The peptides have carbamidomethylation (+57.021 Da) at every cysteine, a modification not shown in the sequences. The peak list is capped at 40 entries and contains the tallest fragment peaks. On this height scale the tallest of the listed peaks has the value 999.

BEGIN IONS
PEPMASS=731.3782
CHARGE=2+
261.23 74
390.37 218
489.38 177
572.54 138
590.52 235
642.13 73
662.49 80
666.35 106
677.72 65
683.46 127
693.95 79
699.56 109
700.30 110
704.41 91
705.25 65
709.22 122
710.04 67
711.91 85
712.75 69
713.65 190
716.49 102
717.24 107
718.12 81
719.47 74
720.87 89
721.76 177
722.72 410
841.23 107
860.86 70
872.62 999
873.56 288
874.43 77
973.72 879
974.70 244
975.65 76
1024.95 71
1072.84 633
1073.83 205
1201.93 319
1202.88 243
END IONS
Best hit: M[Oxidation]LEVTPISAEDLK
Conf.: 99%
Alternatives: none in contention
Matched intensity: 65%
Bonds covered: 5 of 12
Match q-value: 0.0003
Observed mass: 1460.742 Da
Peaks accounted for:
872.62: y8
973.72: y9
1072.84: y10
722.72: p-18^2+
1201.93: y11
873.56: y8 M+1
974.70: y9 M+1
590.52: b5
390.37: b3
1073.83: y10 M+1
489.38: b4
572.54: b5-18
662.49: y6
261.23: b2

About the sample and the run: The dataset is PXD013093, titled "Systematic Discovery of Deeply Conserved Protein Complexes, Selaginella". Sample origin: Selaginella moellendorffii. The sample: run type: fraction series; material: green tissue; extract: native protein extract, size exclusion chromatography; fraction: SEC fraction 30. Digestion of the proteins employed trypsin. Which instrument? Orbitrap Fusion Lumos. Fragment m/z values are accurate only to about 0.5.